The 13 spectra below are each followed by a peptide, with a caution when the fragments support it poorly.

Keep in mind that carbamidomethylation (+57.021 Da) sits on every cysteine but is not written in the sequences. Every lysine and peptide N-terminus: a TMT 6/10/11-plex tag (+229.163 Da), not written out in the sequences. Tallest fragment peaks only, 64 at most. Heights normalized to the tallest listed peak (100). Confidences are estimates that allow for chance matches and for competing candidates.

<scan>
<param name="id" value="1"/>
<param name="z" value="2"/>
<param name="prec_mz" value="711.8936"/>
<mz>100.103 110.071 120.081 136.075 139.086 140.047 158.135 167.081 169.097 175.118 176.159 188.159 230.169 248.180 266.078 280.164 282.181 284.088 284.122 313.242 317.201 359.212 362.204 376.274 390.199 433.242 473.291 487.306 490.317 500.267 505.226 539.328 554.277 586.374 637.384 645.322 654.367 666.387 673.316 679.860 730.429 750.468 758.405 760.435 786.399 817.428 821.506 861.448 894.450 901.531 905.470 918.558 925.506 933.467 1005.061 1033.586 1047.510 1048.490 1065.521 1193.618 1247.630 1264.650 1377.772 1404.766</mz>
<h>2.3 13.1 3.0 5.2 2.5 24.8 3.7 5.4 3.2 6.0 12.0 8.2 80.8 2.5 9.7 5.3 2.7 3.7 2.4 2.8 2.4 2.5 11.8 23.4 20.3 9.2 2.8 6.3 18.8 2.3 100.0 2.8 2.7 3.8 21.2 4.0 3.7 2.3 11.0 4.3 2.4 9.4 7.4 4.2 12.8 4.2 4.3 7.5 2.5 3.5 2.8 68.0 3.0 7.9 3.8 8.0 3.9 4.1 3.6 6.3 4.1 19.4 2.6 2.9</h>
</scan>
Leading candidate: CDPALFNK (prob. 99%)
Molecular formula: C58[13C]8H105N13[15N]2O17S | Error: -1.1 ppm | Explained intensity: 66% | Order taken from the database: none
Peak identities:
mz,ion
505.23,b2
230.17,tag ion
918.56,y6
376.27,y1
637.38,y3
390.20,b1
490.32,y2
786.40,b5
362.20,a1
673.32,b4
750.47,y4
1033.59,y7
933.47,b6
758.41,a5
821.51,y5
645.32,a4
1047.51,b7
901.53,y6-17
169.10,internal-PA
120.08,F immonium
473.29,y2-17
905.47,a6
282.18,internal-PAL
284.12,internal-DPA

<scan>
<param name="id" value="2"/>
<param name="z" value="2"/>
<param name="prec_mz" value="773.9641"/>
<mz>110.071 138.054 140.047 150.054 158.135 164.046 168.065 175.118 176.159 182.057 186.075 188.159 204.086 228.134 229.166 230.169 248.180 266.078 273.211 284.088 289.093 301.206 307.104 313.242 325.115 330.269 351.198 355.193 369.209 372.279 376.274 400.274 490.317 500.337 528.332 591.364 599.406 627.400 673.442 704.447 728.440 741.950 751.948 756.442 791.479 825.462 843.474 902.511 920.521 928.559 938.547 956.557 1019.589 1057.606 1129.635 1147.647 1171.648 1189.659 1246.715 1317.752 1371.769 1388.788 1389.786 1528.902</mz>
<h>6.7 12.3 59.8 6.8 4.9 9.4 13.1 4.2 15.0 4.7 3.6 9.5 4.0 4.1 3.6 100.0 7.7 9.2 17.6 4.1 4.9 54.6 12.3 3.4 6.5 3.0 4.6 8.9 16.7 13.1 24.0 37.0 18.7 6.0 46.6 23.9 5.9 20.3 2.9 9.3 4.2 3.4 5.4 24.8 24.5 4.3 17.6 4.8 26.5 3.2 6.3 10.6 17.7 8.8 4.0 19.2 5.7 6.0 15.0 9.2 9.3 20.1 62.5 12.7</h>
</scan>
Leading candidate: AVQVESLTNK (prob. 99%)
Molecular formula: C62[13C]8H121N15[15N]2O21 | Error: +0.3 ppm | Explained intensity: 61% | Order taken from the database: none
Peak identities:
mz,ion
230.17,tag ion
301.21,b1
528.33,b3
400.27,b2
920.52,y6
756.44,b5
791.48,y5
376.27,y1
591.36,y3
627.40,b4
1147.65,y8
490.32,y2
1019.59,y7
273.21,a1
843.47,b6
1246.72,y9
372.28,a2
956.56,b7
704.45,y4
1057.61,b8
938.55,b7-18
500.34,a3
599.41,a4
1171.65,b9
902.51,y6-18
825.46,b6-18
228.13,internal-VQ
1129.64,y8-18
928.56,a7

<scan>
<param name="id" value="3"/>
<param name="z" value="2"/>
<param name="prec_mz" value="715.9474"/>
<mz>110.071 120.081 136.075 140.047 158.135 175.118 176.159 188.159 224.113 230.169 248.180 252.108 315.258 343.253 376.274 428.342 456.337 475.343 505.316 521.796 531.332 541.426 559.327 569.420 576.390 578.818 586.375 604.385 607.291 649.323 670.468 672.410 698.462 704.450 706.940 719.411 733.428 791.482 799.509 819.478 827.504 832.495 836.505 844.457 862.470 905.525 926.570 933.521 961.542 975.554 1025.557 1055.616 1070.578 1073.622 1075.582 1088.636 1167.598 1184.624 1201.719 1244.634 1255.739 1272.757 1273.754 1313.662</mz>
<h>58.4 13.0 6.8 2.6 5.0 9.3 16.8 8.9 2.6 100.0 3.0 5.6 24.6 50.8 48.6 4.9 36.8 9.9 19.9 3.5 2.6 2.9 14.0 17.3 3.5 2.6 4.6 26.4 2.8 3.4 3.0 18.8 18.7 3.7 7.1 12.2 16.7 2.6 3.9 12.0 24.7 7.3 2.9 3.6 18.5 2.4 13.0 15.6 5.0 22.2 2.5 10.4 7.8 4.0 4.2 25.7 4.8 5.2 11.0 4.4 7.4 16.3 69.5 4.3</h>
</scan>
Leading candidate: LLLEEVEK (prob. 99%)
Molecular formula: C60[13C]8H117N11[15N]2O19 | Error: +0.3 ppm | Explained intensity: 56% | Order taken from the database: none
Peak identities:
mz,ion
230.17,tag ion
343.25,b1
376.27,y1
456.34,b2
604.39,y3
1088.64,y7
827.50,b5
315.26,a1
975.55,y6
505.32,y2
698.46,b4
862.47,y5
569.42,b3
733.43,y4
926.57,b6
1055.62,b7
706.94,precursor-18^2+
428.34,a2
586.38,y3-18
799.51,a5
844.46,y5-18
670.47,a4
541.43,a3

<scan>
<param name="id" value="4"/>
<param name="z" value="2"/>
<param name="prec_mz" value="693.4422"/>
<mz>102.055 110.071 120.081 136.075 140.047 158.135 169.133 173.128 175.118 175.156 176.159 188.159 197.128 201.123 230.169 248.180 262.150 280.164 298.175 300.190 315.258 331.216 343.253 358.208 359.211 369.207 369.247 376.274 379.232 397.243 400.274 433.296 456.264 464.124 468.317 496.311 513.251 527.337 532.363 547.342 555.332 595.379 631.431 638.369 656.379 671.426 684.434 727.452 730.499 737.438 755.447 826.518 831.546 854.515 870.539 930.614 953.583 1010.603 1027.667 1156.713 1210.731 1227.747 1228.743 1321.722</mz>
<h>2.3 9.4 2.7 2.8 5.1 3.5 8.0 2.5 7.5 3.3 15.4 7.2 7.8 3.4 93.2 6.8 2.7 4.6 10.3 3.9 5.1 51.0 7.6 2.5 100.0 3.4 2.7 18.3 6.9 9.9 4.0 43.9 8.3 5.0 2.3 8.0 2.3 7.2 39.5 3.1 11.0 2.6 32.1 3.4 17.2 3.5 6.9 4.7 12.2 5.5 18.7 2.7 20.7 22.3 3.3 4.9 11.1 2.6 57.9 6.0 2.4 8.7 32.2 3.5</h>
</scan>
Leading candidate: EPVTVVVGK (prob. 99%)
Molecular formula: C58[13C]8H114N12[15N]2O17 | Error: +0.2 ppm | Explained intensity: 79% | Order taken from the database: none
Peak identities:
mz,ion
359.21,b1
230.17,tag ion
1027.67,y8
331.22,a1
433.30,y2
532.36,y3
631.43,y4
854.52,b6
831.55,y6
755.45,b5
376.27,y1
656.38,b4
730.50,y5
953.58,b7
555.33,b3
298.18,internal-PVT
397.24,internal-PVTV
456.26,b2
496.31,internal-PVTVV
169.13,internal-PV-28
197.13,internal-PV
527.34,a3
684.43,precursor-18^2+
737.44,b5-18
930.61,y7
727.45,a5
280.16,internal-PVT-18
300.19,internal-VTV
201.12,internal-VT
638.37,b4-18
826.52,a6
595.38,internal-PVTVVV
1010.60,b8
173.13,internal-VT-28
102.06,E immonium

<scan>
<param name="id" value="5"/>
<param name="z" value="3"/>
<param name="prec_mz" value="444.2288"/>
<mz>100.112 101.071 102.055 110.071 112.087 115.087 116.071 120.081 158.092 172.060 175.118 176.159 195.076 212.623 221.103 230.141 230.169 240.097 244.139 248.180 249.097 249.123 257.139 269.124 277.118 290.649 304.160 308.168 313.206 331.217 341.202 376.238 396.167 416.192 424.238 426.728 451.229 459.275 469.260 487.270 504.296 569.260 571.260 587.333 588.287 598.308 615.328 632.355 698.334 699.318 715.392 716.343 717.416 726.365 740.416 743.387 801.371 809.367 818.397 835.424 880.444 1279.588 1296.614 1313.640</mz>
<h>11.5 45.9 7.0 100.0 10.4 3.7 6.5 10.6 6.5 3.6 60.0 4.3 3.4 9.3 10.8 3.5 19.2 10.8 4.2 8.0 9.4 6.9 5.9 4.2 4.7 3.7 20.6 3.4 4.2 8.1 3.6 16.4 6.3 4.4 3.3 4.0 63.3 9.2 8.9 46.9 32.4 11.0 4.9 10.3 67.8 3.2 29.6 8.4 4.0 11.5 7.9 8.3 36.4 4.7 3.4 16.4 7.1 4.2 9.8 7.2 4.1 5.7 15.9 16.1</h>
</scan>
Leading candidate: EQQQHFER (prob. 99%)
Molecular formula: C54[13C]4H88N17[15N]O18 | Error: +1.3 ppm | Explained intensity: 66% | Order taken from the database: E1-Q2
Peak identities:
mz,ion
110.07,H immonium
588.29,y4
451.23,y3
175.12,y1
487.27,b2
101.07,Q immonium
615.33,b3
304.16,y2
230.17,tag ion
743.39,b4
699.32,y5-17
120.08,F immonium
112.09,R-17 immonium
587.33,a3
459.28,a2
469.26,b2-18
716.34,y5
331.22,a1
715.39,a4
102.06,E immonium
249.12,internal-FE-28
158.09,y1-17
571.26,y4-17
726.37,b4-17
277.12,internal-FE
880.44,b5
698.33,y5-18
598.31,b3-17

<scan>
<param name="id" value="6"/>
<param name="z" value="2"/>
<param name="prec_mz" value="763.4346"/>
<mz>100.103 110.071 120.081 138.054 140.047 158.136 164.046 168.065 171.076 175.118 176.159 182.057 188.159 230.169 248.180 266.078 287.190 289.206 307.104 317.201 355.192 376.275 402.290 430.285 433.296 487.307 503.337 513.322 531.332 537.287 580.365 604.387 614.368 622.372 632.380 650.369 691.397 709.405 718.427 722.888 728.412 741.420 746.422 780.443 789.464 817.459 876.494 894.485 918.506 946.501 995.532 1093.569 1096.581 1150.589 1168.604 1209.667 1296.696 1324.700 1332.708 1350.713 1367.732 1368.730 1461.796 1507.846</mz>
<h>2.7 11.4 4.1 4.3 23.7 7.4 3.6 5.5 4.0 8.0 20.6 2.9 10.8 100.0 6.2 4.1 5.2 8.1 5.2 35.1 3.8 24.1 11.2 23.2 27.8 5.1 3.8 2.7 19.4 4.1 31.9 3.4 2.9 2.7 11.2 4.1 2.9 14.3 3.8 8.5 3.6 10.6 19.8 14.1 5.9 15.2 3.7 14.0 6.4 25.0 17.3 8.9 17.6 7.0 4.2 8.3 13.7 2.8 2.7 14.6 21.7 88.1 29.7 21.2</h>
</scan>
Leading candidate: SLTTNAEFGK (prob. 99%)
Molecular formula: C62[13C]8H114N14[15N]2O21 | Error: -0.5 ppm | Explained intensity: 57% | Order taken from the database: none
Peak identities:
mz,ion
230.17,tag ion
317.20,b1
580.37,y3
433.30,y2
946.50,b7
376.28,y1
430.29,b2
746.42,b5
531.33,b3
1096.58,y8
995.53,y7
817.46,b6
709.41,y4
780.44,y5
894.49,y6
402.29,a2
632.38,b4
1093.57,b8
1209.67,y9
289.21,a1
1150.59,b9
918.51,a7
789.46,a6
120.08,F immonium
503.34,a3
718.43,a5
728.41,b5-18
604.39,a4
614.37,b4-18
691.40,y4-18
513.32,b3-18

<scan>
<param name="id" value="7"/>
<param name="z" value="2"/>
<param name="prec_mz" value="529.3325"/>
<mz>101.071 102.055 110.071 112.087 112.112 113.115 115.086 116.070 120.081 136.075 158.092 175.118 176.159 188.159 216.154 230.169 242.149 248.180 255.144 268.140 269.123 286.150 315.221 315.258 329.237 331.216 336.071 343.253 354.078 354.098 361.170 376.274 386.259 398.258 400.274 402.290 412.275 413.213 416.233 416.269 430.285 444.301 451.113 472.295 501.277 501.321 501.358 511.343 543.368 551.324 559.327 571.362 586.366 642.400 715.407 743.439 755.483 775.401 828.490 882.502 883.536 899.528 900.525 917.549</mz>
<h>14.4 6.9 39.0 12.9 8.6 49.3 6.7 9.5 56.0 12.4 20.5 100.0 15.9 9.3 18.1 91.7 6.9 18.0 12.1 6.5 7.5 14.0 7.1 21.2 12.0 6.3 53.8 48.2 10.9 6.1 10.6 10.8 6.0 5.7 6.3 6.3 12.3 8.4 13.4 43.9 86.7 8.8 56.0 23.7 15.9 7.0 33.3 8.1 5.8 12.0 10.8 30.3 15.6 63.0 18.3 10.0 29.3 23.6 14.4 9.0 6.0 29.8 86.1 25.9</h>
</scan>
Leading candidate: IEVAIQR (prob. 70%); or LEVALQR (prob. 30%)
Peak identities (top candidate):
mz,ion
175.12,y1
230.17,tag ion
642.40,b4
343.25,b1
571.36,b3
755.48,b5
472.30,b2
315.26,a1
158.09,y1-17
715.41,y6
586.37,y5
101.07,Q immonium
286.15,y2-17
112.09,R-17 immonium
444.30,a2
102.06,E immonium
883.54,b6
543.37,a3

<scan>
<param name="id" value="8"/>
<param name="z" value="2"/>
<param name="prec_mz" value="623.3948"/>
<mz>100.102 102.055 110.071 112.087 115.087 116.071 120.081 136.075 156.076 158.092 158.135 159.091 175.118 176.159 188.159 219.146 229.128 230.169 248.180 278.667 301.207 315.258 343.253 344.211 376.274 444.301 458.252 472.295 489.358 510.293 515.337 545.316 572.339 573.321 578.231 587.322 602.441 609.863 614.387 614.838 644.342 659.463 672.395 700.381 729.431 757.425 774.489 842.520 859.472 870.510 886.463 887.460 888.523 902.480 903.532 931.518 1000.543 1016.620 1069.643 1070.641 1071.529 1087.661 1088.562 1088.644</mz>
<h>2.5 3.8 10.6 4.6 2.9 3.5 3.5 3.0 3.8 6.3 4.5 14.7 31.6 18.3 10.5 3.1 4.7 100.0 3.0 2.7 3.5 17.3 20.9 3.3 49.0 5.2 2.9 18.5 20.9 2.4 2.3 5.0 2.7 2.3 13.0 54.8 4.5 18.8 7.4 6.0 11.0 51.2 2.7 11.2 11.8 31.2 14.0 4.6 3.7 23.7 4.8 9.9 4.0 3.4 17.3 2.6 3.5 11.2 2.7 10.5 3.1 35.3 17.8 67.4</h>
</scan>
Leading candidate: LEDGLIK (prob. 99%)
Molecular formula: C51[13C]8H102N10[15N]2O16 | Error: +0.4 ppm | Explained intensity: 55% | Order taken from the database: none
Peak identities:
mz,ion
230.17,tag ion
587.32,b3
659.46,y4
376.27,y1
757.43,b5
870.51,b6
343.25,b1
489.36,y2
472.30,b2
903.53,y6
315.26,a1
774.49,y5
729.43,a5
644.34,b4
614.39,precursor-18^2+
444.30,a2
842.52,a6
602.44,y3
102.06,E immonium

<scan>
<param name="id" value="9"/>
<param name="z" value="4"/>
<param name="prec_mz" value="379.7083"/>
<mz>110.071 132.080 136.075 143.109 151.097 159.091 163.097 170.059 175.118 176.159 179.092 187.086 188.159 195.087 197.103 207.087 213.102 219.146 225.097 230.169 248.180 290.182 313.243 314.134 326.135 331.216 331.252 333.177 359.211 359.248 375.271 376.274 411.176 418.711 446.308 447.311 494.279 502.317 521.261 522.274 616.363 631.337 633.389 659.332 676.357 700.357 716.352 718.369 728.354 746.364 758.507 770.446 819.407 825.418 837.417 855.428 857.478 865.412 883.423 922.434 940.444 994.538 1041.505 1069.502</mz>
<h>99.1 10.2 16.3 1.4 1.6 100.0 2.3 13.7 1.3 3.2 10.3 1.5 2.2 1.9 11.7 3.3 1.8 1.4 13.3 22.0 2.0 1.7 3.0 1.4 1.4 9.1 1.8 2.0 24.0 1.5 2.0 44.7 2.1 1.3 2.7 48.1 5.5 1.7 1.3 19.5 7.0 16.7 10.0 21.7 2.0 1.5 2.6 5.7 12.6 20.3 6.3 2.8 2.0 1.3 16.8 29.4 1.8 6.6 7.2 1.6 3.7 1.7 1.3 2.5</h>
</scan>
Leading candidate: EYHSHWAK (prob. 99%)
Molecular formula: C65[13C]8H104N16[15N]2O17 | Error: +0.3 ppm | Explained intensity: 83% | Order taken from the database: none
Peak identities:
mz,ion
159.09,W immonium
110.07,H immonium
447.31,y2
376.27,y1
855.43,a5
359.21,b1
230.17,tag ion
659.33,b3
746.36,b4
522.27,b2
631.34,a3
136.08,Y immonium
225.10,internal-HS
728.35,b4-18
197.10,internal-HS-28
633.39,y3
331.22,a1
883.42,b5
616.36,y3-17
865.41,b5-18
718.37,a4
494.28,a2
207.09,internal-HS-18
770.45,y4
1069.50,b6
411.18,internal-SHW
857.48,y5
994.54,y6
359.25,y1-17
1041.51,a6

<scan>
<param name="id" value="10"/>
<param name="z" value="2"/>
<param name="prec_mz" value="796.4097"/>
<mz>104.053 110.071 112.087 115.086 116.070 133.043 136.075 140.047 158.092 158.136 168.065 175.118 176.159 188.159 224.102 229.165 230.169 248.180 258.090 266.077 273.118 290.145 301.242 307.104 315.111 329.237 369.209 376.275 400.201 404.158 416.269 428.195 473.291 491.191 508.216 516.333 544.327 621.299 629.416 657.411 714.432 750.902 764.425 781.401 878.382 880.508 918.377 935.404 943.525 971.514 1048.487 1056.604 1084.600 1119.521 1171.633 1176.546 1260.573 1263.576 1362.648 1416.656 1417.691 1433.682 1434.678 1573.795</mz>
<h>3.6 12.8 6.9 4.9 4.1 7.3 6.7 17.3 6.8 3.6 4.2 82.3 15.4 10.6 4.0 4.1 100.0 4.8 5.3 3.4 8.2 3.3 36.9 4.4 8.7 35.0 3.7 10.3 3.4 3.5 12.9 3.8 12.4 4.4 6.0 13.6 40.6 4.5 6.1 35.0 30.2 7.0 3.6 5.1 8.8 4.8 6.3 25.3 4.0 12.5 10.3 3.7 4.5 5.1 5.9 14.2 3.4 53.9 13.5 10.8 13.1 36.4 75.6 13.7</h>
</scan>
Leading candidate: VSGAIGPCISMDR (prob. 99%)
Molecular formula: C63[13C]4H115N18[15N]O21S2 | Error: -0.8 ppm | Explained intensity: 69% | Order taken from the database: P7-C8
Peak identities:
mz,ion
230.17,tag ion
175.12,y1
1263.58,y12
544.33,b4
301.24,a1
329.24,b1
657.41,b5
714.43,b6
935.40,y8
1176.55,y11
516.33,a4
1417.69,b12
416.27,b2
971.51,b8
473.29,b3
1048.49,y9
878.38,y7
315.11,internal-GPC
273.12,y2-17
133.04,C(cam) immonium
112.09,R-17 immonium
158.09,y1-17
918.38,y8-17
629.42,a5
508.22,y4
1171.63,b10
258.09,internal-PC
1119.52,y10
621.30,y5
1084.60,b9
491.19,y4-17
943.53,a8
428.20,internal-IGPC
1056.60,a9
104.05,M immonium
404.16,y3-17
290.15,y2

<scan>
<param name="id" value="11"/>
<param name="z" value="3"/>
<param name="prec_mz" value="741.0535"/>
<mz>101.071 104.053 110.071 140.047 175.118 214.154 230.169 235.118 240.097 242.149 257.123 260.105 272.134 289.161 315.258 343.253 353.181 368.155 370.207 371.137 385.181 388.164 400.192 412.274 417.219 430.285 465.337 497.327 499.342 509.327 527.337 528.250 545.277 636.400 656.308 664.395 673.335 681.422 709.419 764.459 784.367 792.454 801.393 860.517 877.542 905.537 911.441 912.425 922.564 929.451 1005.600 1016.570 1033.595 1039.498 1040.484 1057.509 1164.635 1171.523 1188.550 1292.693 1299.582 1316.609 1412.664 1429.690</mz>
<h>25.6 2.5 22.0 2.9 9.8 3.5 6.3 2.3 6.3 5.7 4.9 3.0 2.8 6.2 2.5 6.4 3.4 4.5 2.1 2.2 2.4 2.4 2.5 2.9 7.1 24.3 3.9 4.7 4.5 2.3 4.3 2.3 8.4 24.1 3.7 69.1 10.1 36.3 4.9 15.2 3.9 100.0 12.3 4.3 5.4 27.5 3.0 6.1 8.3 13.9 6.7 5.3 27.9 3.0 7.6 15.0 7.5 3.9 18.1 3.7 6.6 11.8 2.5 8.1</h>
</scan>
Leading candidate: LSPHQLQMQQQQQQNR (prob. 99%)
Molecular formula: C89[13C]4H154N31[15N]O29S | Error: +0.1 ppm | Explained intensity: 87% | Order taken from the database: none
Peak identities:
mz,ion
792.45,b5
664.40,b4
1033.60,b7
905.54,b6
101.07,Q immonium
430.29,b2
636.40,a4
110.07,H immonium
1188.55,y9
764.46,a5
1057.51,y8
929.45,y7
801.39,y6
1316.61,y10
673.34,y5
175.12,y1
545.28,y4
1429.69,y11
1040.48,y8-17
1164.64,b8
417.22,y3
1005.60,a7
1299.58,y10-17
343.25,b1
230.17,tag ion
289.16,y2
912.43,y7-17
242.15,internal-QL
877.54,a6
1016.57,b7-17
257.12,internal-QQ
499.34,a3
527.34,b3
784.37,y6-17
1171.52,y9-17
1292.69,b9
656.31,y5-17
214.15,internal-QL-28
260.11,internal-QM
412.27,b2-18
272.13,y2-17
104.05,M immonium
400.19,y3-17
1412.66,y11-17
315.26,a1
388.16,internal-QMQ
385.18,internal-QQQ
235.12,internal-PH
509.33,b3-18
528.25,y4-17
370.21,internal-QLQ

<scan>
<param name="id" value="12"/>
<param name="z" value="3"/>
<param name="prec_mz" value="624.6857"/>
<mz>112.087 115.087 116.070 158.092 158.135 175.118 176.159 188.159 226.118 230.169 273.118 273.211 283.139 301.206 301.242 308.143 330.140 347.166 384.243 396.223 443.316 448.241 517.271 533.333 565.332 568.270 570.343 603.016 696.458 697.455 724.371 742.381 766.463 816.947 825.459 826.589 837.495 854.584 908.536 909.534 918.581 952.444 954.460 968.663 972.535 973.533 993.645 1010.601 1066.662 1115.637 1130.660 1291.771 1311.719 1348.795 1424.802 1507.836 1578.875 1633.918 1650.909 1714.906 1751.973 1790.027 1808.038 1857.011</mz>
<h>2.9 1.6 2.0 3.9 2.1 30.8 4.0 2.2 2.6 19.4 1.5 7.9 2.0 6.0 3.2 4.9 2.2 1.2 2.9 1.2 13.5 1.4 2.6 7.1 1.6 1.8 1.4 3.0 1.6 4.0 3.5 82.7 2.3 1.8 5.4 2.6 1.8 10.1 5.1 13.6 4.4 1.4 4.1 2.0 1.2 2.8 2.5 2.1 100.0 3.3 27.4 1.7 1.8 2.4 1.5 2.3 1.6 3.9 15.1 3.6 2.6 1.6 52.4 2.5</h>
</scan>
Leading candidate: AM(+15.99)IKPDPQGLGDR (prob. 99%)
Molecular formula: C75[13C]8H140N20[15N]2O24S | Error: +0.6 ppm | Explained intensity: 66% | Order taken from the database: P5-D6, P7-Q8, G9-L10, G11-D12
Peak identities:
mz,ion
1066.66,b6-64
742.38,y7
175.12,y1
1130.66,b6
230.17,tag ion
854.58,b4-64
273.21,a1
533.33,a3
301.21,b1
918.58,b4
954.46,y9
1633.92,b12-64
158.09,y1-17
724.37,y7-18
384.24,b2-64
112.09,R-17 immonium
517.27,y5
1348.80,b9-64
1507.84,y12-64
330.14,y3-17
283.14,internal-PQG
1311.72,y10
568.27,internal-PQGLGD
1291.77,b8-64
1424.80,y11
273.12,y2-17
448.24,b2
570.34,internal-KPD
396.22,internal-PQGL
347.17,y3

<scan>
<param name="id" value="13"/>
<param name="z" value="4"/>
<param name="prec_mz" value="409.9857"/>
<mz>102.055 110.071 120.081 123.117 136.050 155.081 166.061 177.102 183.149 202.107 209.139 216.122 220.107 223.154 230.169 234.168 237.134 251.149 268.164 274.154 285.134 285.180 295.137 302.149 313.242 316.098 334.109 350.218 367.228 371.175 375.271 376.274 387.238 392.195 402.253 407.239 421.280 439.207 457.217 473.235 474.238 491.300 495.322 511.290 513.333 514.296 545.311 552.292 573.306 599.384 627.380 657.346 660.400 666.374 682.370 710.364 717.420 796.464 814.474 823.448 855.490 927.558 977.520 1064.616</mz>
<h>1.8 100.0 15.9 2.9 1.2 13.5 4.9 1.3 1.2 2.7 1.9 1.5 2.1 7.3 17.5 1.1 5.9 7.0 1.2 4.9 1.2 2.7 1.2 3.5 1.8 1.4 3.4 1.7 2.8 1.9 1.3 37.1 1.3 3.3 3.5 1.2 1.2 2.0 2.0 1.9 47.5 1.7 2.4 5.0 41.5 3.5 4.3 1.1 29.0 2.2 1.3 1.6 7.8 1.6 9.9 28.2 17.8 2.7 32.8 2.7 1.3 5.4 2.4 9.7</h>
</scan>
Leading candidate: EDVHLPGFHK (prob. 99%)
Molecular formula: C70[13C]8H119N17[15N]2O19 | Error: -0.1 ppm | Explained intensity: 86% | Order taken from the database: E1-D2
Peak identities:
mz,ion
110.07,H immonium
474.24,b2
513.33,y2
376.27,y1
814.47,y5
573.31,b3
710.36,b4
717.42,y4
230.17,tag ion
120.08,F immonium
155.08,internal-PG
682.37,a4
1064.62,y7
660.40,y3
223.15,internal-HL-28
251.15,internal-HL
237.13,internal-VH
927.56,y6
545.31,a3
302.15,internal-PGF
823.45,b5
495.32,y2-18
977.52,b7
439.21,internal-PGFH
209.14,internal-VH-28
102.06,E immonium
350.22,internal-VHL
268.16,internal-LPG
285.13,internal-FH

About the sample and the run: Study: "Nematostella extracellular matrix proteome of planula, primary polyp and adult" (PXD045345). Sample organism: Nematostella vectensis. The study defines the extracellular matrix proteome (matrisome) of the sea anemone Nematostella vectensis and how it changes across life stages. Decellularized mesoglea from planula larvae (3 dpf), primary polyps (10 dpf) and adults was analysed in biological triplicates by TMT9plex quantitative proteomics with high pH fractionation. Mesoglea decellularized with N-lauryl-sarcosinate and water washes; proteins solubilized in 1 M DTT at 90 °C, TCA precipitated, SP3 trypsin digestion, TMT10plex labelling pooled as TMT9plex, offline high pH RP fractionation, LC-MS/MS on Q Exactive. The proteins underwent trypsin digestion. Recorded on Q Exactive.